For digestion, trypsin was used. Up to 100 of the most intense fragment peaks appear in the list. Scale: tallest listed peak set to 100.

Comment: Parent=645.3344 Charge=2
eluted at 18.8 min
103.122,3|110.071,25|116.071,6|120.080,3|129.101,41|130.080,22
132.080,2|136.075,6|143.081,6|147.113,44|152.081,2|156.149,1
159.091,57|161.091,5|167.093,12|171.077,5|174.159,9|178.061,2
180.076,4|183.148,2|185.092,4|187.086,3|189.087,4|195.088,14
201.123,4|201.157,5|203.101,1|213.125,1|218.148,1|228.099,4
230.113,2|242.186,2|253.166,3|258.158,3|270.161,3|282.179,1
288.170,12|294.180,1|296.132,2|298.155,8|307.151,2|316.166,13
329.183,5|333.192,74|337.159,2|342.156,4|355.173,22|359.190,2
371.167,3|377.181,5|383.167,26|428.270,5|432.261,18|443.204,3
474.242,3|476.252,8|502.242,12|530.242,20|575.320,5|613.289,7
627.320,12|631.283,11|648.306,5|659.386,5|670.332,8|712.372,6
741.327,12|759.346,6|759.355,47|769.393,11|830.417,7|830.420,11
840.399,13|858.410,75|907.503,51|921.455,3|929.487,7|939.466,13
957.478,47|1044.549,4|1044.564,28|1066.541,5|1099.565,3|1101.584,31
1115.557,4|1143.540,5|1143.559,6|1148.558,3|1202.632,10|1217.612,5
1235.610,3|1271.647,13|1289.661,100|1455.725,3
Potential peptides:
1. STGHFTQVVWK (prob. 0.99)
Modifications: none
Monoisotopic mass: 1288.6564 Da
Explained intensity: 72%
Bonds covered: 9 of 10
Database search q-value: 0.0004
Residues the ladder does not order: F5-T6
Peak annotations: 1289.66 (precursor), 858.41 (b8), 333.19 (y2), 159.09 (W immonium), 907.50 (y7), 957.48 (b9), 147.11 (y1), 129.10 (y1-H2O), 1101.58 (y9), 1044.56 (y8), 383.17 (b4), 110.07 (H immonium), 355.17 (a4), 432.26 (y3), 195.09 (int(GH)), 316.17 (y2-NH3), 939.47 (b9-H2O), 840.40 (b8-H2O), 167.09 (int(GH-CO)), 741.33 (b7-H2O), 631.28 (b6), 1202.63 (y10), 476.25 (int(FTQV)), 929.49 (a9), 830.42 (a8), 759.35 (b7), 1143.56 (b10), 659.39 (y5), 171.08 (b2-H2O), 161.09 (a2), 377.18 (int(FTQ)), 329.18 (int(TQV)), 228.10 (b3-H2O), 342.16 (int(GHF)), 1115.56 (a10), 189.09 (b2), 120.08 (F immonium), 371.17 (b7-H2O(2+)), 443.20 (int(TGHF)), 230.11 (int(TQ))